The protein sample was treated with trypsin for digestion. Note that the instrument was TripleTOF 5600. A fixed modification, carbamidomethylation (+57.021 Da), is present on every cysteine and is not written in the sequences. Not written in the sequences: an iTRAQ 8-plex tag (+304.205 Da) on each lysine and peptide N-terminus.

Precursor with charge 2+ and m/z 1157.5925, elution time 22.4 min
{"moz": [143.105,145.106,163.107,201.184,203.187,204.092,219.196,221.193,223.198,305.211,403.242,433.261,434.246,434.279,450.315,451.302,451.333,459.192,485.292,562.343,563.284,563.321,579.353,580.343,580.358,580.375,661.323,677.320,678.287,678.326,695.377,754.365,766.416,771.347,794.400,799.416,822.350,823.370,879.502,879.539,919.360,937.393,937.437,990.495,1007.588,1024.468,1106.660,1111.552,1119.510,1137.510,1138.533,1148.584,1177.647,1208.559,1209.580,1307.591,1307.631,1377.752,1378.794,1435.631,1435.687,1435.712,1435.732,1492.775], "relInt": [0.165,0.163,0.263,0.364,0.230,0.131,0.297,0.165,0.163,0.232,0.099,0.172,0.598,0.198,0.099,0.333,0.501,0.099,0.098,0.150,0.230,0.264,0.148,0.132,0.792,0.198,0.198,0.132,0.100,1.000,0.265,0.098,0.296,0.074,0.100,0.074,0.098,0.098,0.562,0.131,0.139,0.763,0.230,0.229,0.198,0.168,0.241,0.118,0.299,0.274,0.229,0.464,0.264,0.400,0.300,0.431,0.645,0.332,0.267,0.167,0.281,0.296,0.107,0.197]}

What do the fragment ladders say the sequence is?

Precursor: m/z 1157.5925; charge: 2+; neutral mass: 2313.170 Da.

The y ladder begins at 19.018 (water plus a proton) and is read from the C-terminus:
y1 451.333: +432.315 = K(+304.21)
y2 580.358: +129.025 = E
y3 695.377: +115.019 = D
y4 766.416: +71.039 = A
y5 879.502: +113.086 = L/I
y ion 1177.647: +298.145 = residues not identified by this step
y ion 1377.752: +200.105 = a gap that could be L/I + S, or T + V
y ion 1492.775: +115.023 = D
Last y ion to whole peptide (MH+): 821.40 = residues not identified by this step

b series, reading in from the N-terminus, initial value a proton (1.007):
b1 434.246: +433.239 = E with the terminal +304.21
b2 563.284: +129.038 = E
b3 678.326: +115.042 = D
b ion 937.393: +259.067 = residues not identified by this step
b ion 1137.510: +200.117 = a gap that could be L/I + S, or T + V
b ion 1208.559: +71.049 = A
b ion 1307.631: +99.072 = V
b ion 1435.687: +128.056 = Q

Joining the ladders at b 678.326 and y 1492.775: 144.08 = residues not identified by this step

These steps get as far as EED(144.08 Da)D(200.117 Da)AVQLADEK, leaving the gaps open. Read L as L or I.

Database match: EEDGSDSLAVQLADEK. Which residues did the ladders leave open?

144.08 Da is GS, whose residues add up to 144.053.
200.117 Da is SL, whose residues add up to 200.116.
Its calculated mass is 2313.180 Da, and the precursor gives 2313.170.

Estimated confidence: 0.99
Fragment ions: [(678.326, "b3"), (580.358, "y2"), (937.393, "b6"), (1307.631, "b10"), (434.246, "b1"), (879.502, "y5"), (451.333, "y1"), (1148.584, "prec-H2O++"), (1208.559, "b9"), (1377.752, "y10"), (1209.580, "b9 M+1"), (1119.510, "b8-H2O"), (766.416, "y4"), (1435.687, "b11"), (1137.510, "b8"), (695.377, "y3"), (563.321, "y2-NH3"), (1177.647, "y8"), (1106.660, "y7"), (305.211, "intact tag"), (563.284, "b2"), (990.495, "y6-NH3"), (1138.533, "b8 M+1"), (1007.588, "y6"), (434.279, "y1-NH3"), (1492.775, "y11"), (1024.468, "b7"), (562.343, "y2-H2O"), (919.360, "b6-H2O"), (580.343, "y8-H2O++"), (822.350, "b5")]